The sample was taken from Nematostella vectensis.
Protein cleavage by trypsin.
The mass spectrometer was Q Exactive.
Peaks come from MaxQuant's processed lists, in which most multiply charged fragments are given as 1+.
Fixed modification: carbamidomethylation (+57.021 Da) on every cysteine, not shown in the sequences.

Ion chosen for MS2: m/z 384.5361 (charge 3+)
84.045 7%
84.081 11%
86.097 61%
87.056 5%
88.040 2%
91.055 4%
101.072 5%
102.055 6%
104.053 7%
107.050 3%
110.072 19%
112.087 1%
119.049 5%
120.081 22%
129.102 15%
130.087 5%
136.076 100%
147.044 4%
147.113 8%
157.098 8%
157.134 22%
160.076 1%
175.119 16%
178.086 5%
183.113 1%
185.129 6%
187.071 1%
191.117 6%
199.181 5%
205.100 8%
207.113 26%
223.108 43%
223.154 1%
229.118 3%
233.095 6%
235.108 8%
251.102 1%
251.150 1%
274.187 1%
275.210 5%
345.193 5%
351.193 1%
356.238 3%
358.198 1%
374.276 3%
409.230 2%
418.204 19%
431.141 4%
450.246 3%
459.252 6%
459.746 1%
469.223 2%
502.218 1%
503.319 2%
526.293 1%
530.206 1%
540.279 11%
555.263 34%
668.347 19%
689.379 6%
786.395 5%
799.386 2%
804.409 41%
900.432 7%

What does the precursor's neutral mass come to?
It comes to 1150.586 Da, via (m/z − 1.00728) × 3.

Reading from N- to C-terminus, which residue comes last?
Lysine (K)

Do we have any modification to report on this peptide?
Yes, it bears deamidation on N4.

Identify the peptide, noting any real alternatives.
YALN[Deamidated]GEEVKK
Confidence: high

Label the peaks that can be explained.
84.045 is imm(E-18) | 84.081 is imm(K-17) | 86.097 is imm(L/I) | 102.055 is imm(E) | 129.102 is y1-18 | 130.087 is y1-17 | 136.076 is imm(Y) | 147.113 is y1 | 157.134 is internal-AL-28 | 185.129 is internal-AL | 187.071 is internal-GE | 207.113 is a2 | 229.118 is internal-LN[Deamidated] | 235.108 is b2 | 275.210 is y2 | 345.193 is y6^2 | 374.276 is y3 | 431.141 is internal-N[Deamidated]GEE | 450.246 is y8-18^2 | 459.252 is y8^2 | 503.319 is y4 | 689.379 is y6 | 786.395 is y7-18 | 804.409 is y7

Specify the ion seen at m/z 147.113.
The peak at m/z 147.113 comes from y1, that is, the last residue (K), charge 1+.

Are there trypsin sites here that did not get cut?
1 in total, after K9.

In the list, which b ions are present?
b2.